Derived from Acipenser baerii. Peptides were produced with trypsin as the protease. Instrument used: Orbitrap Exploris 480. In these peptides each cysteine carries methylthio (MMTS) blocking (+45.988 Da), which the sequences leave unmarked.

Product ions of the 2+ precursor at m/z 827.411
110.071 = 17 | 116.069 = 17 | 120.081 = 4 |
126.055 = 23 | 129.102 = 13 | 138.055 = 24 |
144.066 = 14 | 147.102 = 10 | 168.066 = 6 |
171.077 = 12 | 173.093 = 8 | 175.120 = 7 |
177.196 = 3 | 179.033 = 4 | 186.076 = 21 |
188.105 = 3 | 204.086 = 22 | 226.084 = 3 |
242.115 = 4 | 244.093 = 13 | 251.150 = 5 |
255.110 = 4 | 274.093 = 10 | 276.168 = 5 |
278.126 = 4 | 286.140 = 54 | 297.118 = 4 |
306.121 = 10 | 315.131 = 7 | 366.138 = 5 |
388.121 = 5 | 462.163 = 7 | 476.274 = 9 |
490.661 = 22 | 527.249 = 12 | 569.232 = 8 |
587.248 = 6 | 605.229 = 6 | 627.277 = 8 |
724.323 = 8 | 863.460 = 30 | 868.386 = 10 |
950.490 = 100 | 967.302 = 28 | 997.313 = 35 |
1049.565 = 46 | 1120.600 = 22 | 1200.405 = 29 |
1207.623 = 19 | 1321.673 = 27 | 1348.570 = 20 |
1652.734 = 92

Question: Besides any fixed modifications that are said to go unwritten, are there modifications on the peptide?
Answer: The answer is no.

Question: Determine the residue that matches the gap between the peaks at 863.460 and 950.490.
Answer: The peaks are 87.030 apart, matching serine (S) with residue mass 87.032.

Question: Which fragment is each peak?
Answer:
y(1)+	175.120
y(2)+	276.168
y(4)+	476.274
y(9)+	863.460
y(10)+	950.490
y(11)+	1049.565
y(12)+	1120.600
y(13)+	1207.623
y(15)+	1321.673
b(3)-H2O+	244.093
b(4)-H2O+	315.131
b(8)-H2O+	587.248

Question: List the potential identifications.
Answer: SSSAGGSAVSGSSGVTVTR [near certain, 99%]